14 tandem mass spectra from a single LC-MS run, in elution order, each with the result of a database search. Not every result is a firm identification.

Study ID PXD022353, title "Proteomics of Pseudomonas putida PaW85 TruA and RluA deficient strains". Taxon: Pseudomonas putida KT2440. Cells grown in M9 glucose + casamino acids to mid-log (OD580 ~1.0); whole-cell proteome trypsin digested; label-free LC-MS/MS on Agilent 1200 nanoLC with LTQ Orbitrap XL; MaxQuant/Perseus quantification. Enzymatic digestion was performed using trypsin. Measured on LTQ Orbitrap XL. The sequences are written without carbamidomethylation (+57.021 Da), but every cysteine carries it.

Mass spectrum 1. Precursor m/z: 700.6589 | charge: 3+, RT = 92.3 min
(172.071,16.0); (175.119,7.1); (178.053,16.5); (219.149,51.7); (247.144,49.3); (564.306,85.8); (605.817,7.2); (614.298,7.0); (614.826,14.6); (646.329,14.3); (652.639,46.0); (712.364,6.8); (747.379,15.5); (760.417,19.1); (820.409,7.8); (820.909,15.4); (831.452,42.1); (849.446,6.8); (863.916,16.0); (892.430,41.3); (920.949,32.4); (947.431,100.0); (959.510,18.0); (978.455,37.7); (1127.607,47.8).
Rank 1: GSN[Deamidated]GGSTDCTGKKGEDLFLR - 0.90
Formula: C85H138N26O34S
Monoisotopic mass: 2098.9589 Da
Explained intensity: 31%
Peak assignments: y1 +R = 175.12 | y7 = 849.45 | y12 2+ = 712.36 | y14 2+ +TD = 820.41 | y15 2+ +S = 863.92 | y16 2+ +G = 892.43 | y17 2+ +G = 920.95 | y17 3+ = 614.30 | y18 2+ +N[Deamidated] = 978.46 | y18 3+ = 652.64 | y14 2+ iso1 = 820.91

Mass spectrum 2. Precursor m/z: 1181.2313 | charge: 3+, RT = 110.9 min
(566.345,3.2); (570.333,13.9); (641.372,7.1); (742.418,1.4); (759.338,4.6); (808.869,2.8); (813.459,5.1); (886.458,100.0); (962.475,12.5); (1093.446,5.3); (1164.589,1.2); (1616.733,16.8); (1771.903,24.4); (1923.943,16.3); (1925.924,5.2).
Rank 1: M[Oxidation]QTDTTRENPQAQVPQAADSNQDLAATAPGQLR as its M+2 isotope - 0.60
Peak assignments: y5 = 570.33 | y6 +A = 641.37 | y7 +T = 742.42 | y8 +A = 813.46 | y19 = 1923.94 | y19 2+ = 962.48 | b9 = 1093.45 | b13 2+ = 759.34 | b14 +V = 1616.73 | b14 2+ = 808.87

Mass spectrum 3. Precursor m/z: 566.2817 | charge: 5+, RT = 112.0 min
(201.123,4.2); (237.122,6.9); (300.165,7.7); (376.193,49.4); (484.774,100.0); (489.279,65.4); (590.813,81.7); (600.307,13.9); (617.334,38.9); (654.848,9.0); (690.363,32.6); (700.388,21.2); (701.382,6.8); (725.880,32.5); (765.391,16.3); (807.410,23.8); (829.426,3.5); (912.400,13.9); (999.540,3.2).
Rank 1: YKDVYGGEVTTYAAQPDPERKPWR as its M+1 isotope - 0.90
Formula: C128H188N34O39
Monoisotopic mass: 2825.3773 Da
Explained intensity: 56%
Peak assignments: y7 2+ = 484.77 | y9 2+ +PD = 590.81 | y10 2+ +Q = 654.85 | y11 2+ +A = 690.36 | y12 2+ +A = 725.88 | y13 2+ +Y = 807.41 | b8 = 912.40 | internal VT = 201.12

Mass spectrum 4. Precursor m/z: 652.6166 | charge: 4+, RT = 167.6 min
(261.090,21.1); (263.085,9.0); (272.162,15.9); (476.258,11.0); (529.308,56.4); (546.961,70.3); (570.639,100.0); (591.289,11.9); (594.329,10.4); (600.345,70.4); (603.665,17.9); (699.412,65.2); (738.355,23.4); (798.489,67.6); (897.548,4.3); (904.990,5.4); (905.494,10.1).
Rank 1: SALLHRLEQIAPGHDAVVVAGSLPR as its M+1 isotope - 0.85
Formula: C115H192N36O33
Monoisotopic mass: 2605.4453 Da
Explained intensity: 85%
Peak assignments: y5 = 529.31 | y6 +A = 600.35 | y7 +V = 699.41 | y8 +V = 798.49 | y9 +V = 897.55 | b3 +SAL = 272.16 | b15 3+ = 546.96 | b16 3+ +A = 570.64 | b17 2+ +V = 904.99 | b17 3+ = 603.67 | b17 2+ iso1 = 905.49

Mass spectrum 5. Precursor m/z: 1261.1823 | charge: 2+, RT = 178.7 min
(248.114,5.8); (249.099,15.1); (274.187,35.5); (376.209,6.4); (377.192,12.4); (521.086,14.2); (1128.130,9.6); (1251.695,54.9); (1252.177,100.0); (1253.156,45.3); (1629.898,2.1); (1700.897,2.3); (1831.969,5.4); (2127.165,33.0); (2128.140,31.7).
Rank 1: QHKPVVMALNTQSSIAAELIDVR as its M+1 isotope - 0.50 or EHKPVVMALNTQSSIAAELIDVR - 0.35
More than one peptide fits the precursor and some of the fragments.
Peak assignments, assuming the first: y2 +VR = 274.19 | y15 = 1629.90 | y16 +A = 1700.90 | y17 +M = 1831.97 | y20 +PVV = 2127.17 | y21 2+ +K = 1128.13 | b2-H2O = 248.11 | b2-NH3 = 249.10 | b3-H2O = 376.21 | b3-NH3 = 377.19 | p-H2O 2+ = 1251.70 | p-NH3 2+ = 1252.18

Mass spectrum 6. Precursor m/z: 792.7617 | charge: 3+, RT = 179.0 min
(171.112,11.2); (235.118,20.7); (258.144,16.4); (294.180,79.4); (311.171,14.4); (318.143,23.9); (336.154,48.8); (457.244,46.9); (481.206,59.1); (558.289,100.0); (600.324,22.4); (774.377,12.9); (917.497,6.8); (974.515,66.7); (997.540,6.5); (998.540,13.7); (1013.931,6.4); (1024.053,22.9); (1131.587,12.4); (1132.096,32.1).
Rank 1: LGSAVNFEDRIGFGLKLPGEQK as its M+1 isotope - 0.90
Formula: C107H171N29O32
Monoisotopic mass: 2374.2645 Da
Explained intensity: 45%
Peak assignments: y5 = 558.29 | y16 2+ = 917.50 | y17 2+ +N = 974.52 | y18 2+ +V = 1024.05 | y21 2+ +GSA = 1131.59 | b2 +LG = 171.11 | b3 +S = 258.14 | b4-H2O = 311.17 | y21 2+ iso1 = 1132.10

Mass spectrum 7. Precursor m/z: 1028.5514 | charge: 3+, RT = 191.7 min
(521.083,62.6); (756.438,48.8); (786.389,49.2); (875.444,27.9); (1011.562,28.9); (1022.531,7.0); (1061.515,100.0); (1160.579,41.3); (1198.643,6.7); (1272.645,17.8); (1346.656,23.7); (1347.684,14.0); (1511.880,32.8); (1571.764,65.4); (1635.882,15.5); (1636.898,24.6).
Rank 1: VGLVGLHIVHKTEGAPQWVWSTFEHVR as its M+1 isotope - 0.90
Formula: C144H216N40O36
Monoisotopic mass: 3081.6301 Da
Explained intensity: 79%
Peak assignments: y7 = 875.44 | y8 +W = 1061.52 | y9 +V = 1160.58 | y10 +W = 1346.66 | y12 +PQ = 1571.76 | y12 2+ = 786.39 | y21 2+ = 1272.65 | b15 = 1511.88 | b15 2+ = 756.44 | b19 2+ = 1011.56 | b22 2+ +WST = 1198.64 | p-NH3 3+ = 1022.53

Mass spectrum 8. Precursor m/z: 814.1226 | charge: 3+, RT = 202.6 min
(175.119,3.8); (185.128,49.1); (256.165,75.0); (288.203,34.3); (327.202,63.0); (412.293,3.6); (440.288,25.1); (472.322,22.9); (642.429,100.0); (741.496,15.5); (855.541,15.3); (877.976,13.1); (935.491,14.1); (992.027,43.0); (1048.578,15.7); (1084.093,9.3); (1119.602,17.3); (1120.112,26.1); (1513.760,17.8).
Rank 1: ALSAIIDLKGDNEDQNVGIALLR as its M+2 isotope - 0.90
Formula: C105H180N30O36
Monoisotopic mass: 2437.3177 Da
Explained intensity: 63%
Peak assignments: y1 +R = 175.12 | y2 +L = 288.20 | y4 +AL = 472.32 | y6 +GI = 642.43 | y7 +V = 741.50 | y8 +N = 855.54 | y14 = 1513.76 | y16 2+ +LK = 877.98 | y17 2+ +D = 935.49 | y18 2+ +I = 992.03 | y19 2+ +I = 1048.58 | y20 2+ +A = 1084.09 | b2 +AL = 185.13

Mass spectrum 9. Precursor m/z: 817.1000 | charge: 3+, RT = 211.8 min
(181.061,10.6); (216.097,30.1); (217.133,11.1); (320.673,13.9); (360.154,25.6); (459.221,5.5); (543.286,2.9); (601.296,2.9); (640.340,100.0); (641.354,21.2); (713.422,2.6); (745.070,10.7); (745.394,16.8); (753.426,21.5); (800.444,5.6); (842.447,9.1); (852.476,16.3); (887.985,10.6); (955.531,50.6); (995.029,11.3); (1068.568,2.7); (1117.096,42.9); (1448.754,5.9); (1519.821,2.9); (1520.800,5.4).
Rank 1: SQPFDVAALAATYANKSPQDILK as its M+1 isotope - 0.90
Formula: C110H174N28O35
Monoisotopic mass: 2447.2696 Da
Explained intensity: 38%
Peak assignments: y6 = 713.42 | y7 +S = 800.44 | y13 = 1448.75 | y14 +A = 1519.82 | y16 2+ +AL = 852.48 | y17 2+ +A = 887.99 | y19 2+ +DV = 995.03 | y20 2+ +F = 1068.57 | y21 2+ +P = 1117.10 | b2 +SQ = 216.10 | internal PFD = 360.15 | internal PFDV = 459.22 | internal PFDVAA = 601.30

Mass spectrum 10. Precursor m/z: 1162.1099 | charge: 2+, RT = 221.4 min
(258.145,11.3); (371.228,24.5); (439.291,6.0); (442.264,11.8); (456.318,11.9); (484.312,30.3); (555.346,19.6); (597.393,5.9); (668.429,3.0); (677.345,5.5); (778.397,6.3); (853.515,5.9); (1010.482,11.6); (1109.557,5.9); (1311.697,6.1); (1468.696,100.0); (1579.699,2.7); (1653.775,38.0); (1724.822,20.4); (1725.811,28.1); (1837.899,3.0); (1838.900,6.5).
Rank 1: LLSGLLAGQPFDVTMTGDASLSK as its M+2 isotope - 0.90
Formula: C102H169N25O34S
Monoisotopic mass: 2320.1984 Da
Explained intensity: 87%
Peak assignments: y7 = 677.35 | y8 +T = 778.40 | y10 +TM = 1010.48 | y11 +V = 1109.56 | y14 +PFD = 1468.70 | y16 +GQ = 1653.78 | y17 +A = 1724.82 | y18 +L = 1837.90 | b4 = 371.23 | b5 +L = 484.31 | b6 +L = 597.39 | b7 +A = 668.43 | b9 +GQ = 853.52 | a5 = 456.32 | internal LSG = 258.15 | y17 iso1 = 1725.81 | y18 iso1 = 1838.90

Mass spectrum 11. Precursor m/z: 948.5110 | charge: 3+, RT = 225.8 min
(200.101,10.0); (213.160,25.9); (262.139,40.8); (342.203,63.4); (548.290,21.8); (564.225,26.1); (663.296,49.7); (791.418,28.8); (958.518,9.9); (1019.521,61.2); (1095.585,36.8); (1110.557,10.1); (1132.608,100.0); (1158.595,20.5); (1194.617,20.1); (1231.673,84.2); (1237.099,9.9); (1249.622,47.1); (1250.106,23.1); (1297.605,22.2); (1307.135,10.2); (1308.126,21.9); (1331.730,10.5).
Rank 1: VLELANDKFQLGFSLAHDVIGGAAIDK as its M+2 isotope - 0.60
Peak assignments: y2 +DK = 262.14 | y10 = 958.52 | y11 +H = 1095.59 | y11 2+ = 548.29 | b2 +VL = 213.16 | b3 +E = 342.20 | b10 = 1158.60 | internal GAA = 200.10

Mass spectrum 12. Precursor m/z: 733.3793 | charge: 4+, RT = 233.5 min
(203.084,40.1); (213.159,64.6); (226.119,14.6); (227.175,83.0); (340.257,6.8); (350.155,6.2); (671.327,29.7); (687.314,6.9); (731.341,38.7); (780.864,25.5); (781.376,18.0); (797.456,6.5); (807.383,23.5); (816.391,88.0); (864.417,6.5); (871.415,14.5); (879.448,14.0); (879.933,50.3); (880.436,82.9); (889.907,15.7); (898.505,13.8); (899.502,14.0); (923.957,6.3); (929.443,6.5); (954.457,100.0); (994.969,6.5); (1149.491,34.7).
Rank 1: VILPQVGTFADGVAVAQIGAHCFELCR as its M+2 isotope - 0.60
Peak assignments: y9 = 1149.49 | y12 2+ +AQI = 731.34 | y13 2+ +V = 780.86 | y14 2+ +A = 816.39 | b2 +VI = 213.16 | y11-NH3 2+ = 687.31 | y14-H2O 2+ = 807.38

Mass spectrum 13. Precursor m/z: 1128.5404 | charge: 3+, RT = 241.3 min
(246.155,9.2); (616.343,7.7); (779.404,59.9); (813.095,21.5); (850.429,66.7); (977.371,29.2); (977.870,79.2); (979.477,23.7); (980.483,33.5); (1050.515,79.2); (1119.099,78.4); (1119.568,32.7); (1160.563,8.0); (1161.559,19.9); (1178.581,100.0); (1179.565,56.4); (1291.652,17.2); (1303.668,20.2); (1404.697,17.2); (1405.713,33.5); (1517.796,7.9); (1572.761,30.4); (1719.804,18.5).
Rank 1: TDLNVSALCLGTMTWGEQNIQAEAYEQIAR as its M+1 isotope - 0.85
Formula: C144H228N40O50S2
Monoisotopic mass: 3381.5969 Da
Explained intensity: 56%
Peak assignments: y2 +AR = 246.16 | y5 +EQI = 616.34 | y6 +Y = 779.40 | y7 +A = 850.43 | y8 +E = 979.48 | y9 +A = 1050.52 | y10 +Q = 1178.58 | y11 +I = 1291.65 | y12 +N = 1405.71 | y15 +GEQ = 1719.80 | y10-H2O = 1160.56 | y10-NH3 = 1161.56 | y8 iso1 = 980.48

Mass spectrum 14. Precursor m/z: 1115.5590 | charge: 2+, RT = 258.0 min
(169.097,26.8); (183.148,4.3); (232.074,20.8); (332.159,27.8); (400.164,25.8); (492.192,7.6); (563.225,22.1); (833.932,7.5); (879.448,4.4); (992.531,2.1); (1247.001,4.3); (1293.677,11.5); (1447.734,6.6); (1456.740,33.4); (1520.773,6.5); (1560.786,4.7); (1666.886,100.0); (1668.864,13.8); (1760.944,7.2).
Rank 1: ACPAYPIYGMLLNQLDYVK as its M+1 isotope - 0.90
Formula: C103H157N23O28S2
Monoisotopic mass: 2228.1010 Da
Explained intensity: 84%
Peak assignments: y7 = 879.45 | y8 +L = 992.53 | y11 +GML = 1293.68 | y12 +Y = 1456.74 | y14 +PI = 1666.89 | y14 2+ = 833.93 | b2 +AC = 232.07 | b4 +PA = 400.16 | b5 +Y = 563.23 | internal PA = 169.10 | internal PAY = 332.16